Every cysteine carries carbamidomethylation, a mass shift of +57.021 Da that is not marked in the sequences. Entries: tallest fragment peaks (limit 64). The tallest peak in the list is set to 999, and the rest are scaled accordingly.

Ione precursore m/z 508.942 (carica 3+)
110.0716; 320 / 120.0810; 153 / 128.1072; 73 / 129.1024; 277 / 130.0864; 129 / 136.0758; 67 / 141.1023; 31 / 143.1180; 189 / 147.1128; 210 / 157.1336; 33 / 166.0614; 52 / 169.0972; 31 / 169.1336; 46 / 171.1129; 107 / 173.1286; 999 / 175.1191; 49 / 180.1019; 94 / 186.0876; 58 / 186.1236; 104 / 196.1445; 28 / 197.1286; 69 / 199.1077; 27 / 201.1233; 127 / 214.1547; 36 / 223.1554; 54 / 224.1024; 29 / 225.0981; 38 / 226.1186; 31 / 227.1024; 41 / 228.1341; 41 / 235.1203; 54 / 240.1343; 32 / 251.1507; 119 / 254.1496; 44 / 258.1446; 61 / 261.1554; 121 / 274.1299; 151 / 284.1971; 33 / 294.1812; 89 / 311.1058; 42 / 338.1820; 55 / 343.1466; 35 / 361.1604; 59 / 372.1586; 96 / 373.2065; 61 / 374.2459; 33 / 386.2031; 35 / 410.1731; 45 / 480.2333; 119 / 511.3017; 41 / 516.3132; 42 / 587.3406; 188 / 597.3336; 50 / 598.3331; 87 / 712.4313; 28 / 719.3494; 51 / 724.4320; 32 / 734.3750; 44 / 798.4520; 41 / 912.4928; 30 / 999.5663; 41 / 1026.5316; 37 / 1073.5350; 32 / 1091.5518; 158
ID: SIQGINNSLSHINK
Assignment confidence: 99%
Intensity explained: 44%
Bonds covered: 10 of 13
Residues whose order the peaks leave open: S1-I2, Q3-G4, S8-L9
Annotated peaks:
110.0716  immonium H
129.1024  y_1-H2O
130.0864  y_1-NH3
147.1128  y_1
173.1286  a_2
201.1233  b_2
261.1554  y_2
338.1820  internal LSH
374.2459  y_3
386.2031  b_4
511.3017  y_4
598.3331  y_5
798.4520  y_7
912.4928  y_8
1026.5316  y_9

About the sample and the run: Species in the dataset: Spodoptera frugiperda and Trichoplusia ni. Sample conditions: strain: Sf21; material: cells; extract: tryptic peptides, high pH reversed-phase prefractionated; method: MaxQuant Andromeda peak list, HCD FTMS. The digesting enzyme was trypsin. Charge deconvolution was applied to those fragments whose charge was readable.